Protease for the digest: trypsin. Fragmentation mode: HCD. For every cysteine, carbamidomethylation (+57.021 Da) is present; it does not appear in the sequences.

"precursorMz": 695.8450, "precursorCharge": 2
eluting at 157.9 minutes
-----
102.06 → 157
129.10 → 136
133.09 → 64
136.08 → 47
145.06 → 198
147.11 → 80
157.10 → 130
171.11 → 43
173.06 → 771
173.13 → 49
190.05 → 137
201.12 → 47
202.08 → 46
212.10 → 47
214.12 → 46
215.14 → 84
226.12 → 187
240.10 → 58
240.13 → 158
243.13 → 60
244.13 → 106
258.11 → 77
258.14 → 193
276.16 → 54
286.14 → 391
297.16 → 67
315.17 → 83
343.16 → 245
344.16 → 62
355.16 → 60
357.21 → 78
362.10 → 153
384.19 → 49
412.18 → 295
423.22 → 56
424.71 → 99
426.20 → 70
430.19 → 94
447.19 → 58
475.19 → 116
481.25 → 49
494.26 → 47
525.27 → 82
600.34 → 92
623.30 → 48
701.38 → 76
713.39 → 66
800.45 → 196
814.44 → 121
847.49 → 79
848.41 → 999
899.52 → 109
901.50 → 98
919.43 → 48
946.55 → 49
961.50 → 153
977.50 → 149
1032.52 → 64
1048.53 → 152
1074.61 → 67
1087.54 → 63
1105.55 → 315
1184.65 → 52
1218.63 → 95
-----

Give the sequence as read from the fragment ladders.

Neutral mass 1389.675 Da (precursor m/z 695.8450, 2+).

y series, C-terminal residue first, counted from water plus a proton (19.018):
y1 147.11: +128.09 = K
y2 276.16: +129.05 = E
y3 423.22: +147.06 = F
y4 494.26: +71.04 = A
y5 623.30: +129.04 = E
y7 848.41: +225.11 = possibly P + Q
y8 961.50: +113.09 = L/I
y9 1048.53: +87.03 = S
y10 1105.55: +57.02 = G
y11 1218.63: +113.08 = L/I
From the final y ion to the whole peptide (MH+): 172.05 = possibly D + G

Beginning at a proton (1.007), read the b ions from the N-terminus:
b? 173.06: +172.05 = possibly D + G
b? 286.14: +113.08 = L/I
b? 343.16: +57.02 = G
b? 430.19: +87.03 = S

From these steps alone: [172.05]LGSL[225.11]EAFEK. Leu and Ile weigh the same, so both are written L.

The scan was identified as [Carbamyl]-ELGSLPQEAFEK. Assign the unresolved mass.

The gap of 172.05 is [Carbamyl]-E, calculated 172.048.
The gap of 225.11 is PQ, calculated 225.111.
Peptide mass: 1389.678 Da (calculated).

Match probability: 99%
Marked peaks: immonium E at 102.06, y1-H2O at 129.10, a1 at 145.06, y1 at 147.11, internal LG at 171.11, b1 at 173.06, internal SL-CO at 173.13, internal SL at 201.12, internal PQ at 226.12, internal QE-H2O at 240.10, internal QE at 258.11, a2 at 258.14, y2 at 276.16, b2 at 286.14, a3 at 315.17, b3 at 343.16, internal PQE at 355.16, b4-H2O at 412.18, y3 at 423.22, y7^2+ at 424.71, internal PQEA at 426.20, b4 at 430.19, y8^2+ at 481.25, y4 at 494.26, b5-H2O at 525.27, y5 at 623.30, y7 at 848.41, y8 at 961.50, y9 at 1048.53, y10-H2O at 1087.54, y10 at 1105.55, y11 at 1218.63